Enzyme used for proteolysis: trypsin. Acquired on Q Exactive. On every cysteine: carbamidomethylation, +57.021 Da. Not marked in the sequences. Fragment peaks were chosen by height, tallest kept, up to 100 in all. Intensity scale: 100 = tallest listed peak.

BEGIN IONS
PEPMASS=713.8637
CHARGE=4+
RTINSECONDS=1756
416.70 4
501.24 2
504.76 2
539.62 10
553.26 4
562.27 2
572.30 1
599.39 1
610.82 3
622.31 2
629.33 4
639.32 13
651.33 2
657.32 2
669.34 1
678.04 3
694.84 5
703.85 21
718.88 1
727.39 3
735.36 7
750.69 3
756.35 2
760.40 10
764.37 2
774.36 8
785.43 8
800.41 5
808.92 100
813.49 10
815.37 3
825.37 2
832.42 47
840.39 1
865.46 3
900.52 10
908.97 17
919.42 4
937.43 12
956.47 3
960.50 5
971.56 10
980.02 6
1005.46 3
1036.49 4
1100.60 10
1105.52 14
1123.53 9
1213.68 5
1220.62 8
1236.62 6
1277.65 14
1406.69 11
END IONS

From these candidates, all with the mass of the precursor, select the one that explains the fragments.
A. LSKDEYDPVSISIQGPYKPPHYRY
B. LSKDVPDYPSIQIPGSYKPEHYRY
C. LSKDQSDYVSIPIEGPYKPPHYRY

Candidate C.

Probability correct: 0.99
Assigned peaks: 808.92 y13 2+, 832.42 y6, 703.85 y11 2+, 908.97 y15 2+, 1277.65 y10, 1105.52 b10-H2O, 639.32 y10 2+, 937.43 b8, 1406.69 y11, 539.62 y13 3+, 760.40 y12 2+, 1123.53 b10, 1220.62 y9, 774.36 b7, 735.36 y5, 1236.62 b11, 960.50 y7, 800.41 y13-NH3 2+, 694.84 y11-H2O 2+, 919.42 b8-H2O, 553.26 b10-H2O 2+, 1036.49 b9, 416.70 y6 2+, 865.46 y14 2+, 610.82 y9 2+, 815.37 y6-NH3, 756.35 b7-H2O, 562.27 b10 2+, 501.24 y3, 572.30 b5